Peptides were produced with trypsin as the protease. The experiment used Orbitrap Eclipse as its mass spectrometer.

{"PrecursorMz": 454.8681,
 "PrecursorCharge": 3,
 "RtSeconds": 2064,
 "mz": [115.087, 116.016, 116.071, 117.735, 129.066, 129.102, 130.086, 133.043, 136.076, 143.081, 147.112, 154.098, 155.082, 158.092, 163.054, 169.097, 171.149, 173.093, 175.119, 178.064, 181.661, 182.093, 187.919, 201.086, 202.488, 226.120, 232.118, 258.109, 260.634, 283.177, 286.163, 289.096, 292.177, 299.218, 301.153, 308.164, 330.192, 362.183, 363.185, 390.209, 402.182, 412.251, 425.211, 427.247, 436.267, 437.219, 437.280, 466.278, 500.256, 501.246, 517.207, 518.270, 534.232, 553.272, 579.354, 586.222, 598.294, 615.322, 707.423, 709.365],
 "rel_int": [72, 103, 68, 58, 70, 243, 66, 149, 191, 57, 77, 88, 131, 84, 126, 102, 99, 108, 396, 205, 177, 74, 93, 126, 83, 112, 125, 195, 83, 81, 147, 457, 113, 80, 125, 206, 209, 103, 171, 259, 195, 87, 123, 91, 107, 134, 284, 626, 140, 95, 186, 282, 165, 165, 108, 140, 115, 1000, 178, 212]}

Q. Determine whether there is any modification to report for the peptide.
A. Yes. Modification(s): carbamidomethylation on C1 and carbamidomethylation on C5.

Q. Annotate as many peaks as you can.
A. 175.119 is y1, 390.209 is y3, 518.270 is y4, 615.322 is y5, 308.164 is y5(2+), 289.096 is b2, 402.182 is b3, 517.207 is b4, 158.092 is y1-NH3, 500.256 is y4-H2O, 501.246 is y4-NH3, 598.294 is y5-NH3, 133.043 is a1

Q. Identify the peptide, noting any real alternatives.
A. {"C(+57.02)QLDC(+57.02)APQTNR": 0.99}